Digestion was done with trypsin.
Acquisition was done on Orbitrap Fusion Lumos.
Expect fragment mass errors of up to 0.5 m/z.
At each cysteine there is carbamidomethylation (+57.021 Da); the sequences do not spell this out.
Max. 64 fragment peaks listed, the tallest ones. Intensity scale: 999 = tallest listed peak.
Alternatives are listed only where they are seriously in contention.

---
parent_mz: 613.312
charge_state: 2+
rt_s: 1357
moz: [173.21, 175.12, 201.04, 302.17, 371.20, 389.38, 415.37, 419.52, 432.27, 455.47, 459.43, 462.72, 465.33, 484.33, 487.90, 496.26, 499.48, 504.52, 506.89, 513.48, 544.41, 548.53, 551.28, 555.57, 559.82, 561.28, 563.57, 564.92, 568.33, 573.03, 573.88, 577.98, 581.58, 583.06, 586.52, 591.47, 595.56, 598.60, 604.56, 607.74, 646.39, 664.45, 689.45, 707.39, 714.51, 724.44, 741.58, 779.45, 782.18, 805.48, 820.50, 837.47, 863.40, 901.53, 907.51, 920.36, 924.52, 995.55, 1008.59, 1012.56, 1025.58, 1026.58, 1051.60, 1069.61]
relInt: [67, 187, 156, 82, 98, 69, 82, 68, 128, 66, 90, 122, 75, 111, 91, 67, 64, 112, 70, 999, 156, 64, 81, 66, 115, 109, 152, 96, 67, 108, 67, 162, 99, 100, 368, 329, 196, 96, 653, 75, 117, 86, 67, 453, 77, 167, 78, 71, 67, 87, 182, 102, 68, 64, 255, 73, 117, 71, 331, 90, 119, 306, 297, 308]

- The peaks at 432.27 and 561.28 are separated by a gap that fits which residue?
  Measured gap 129.01 versus residue mass 129.04: a match to glutamate (E).

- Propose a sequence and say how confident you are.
  AETSLYETRR (99%)

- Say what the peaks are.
  173.21 is a2+; 175.12 is y1+; 201.04 is b2+; 302.17 is b3+; 371.20 is b4-H2O+; 415.37 is y3-NH3+; 432.27 is y3+; 462.72 is y7++; 484.33 is b5-H2O+; 513.48 is y8++; 561.28 is y4+; 577.98 is y9++; 604.56 is parent-H2O++; 707.39 is y5-NH3+; 724.44 is y5+; 820.50 is y6-NH3+; 837.47 is y6+; 907.51 is y7-NH3+; 924.52 is y7+; 1025.58 is y8+; 1051.60 is b9+

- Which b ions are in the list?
  b2, b3 and b9.

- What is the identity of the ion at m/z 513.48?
  m/z 513.48 = y8++; the last 8 residues (TSLYETRR), charge 2+.

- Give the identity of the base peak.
  Identity of m/z 513.48: y8++ - the last 8 residues (TSLYETRR), charge 2+.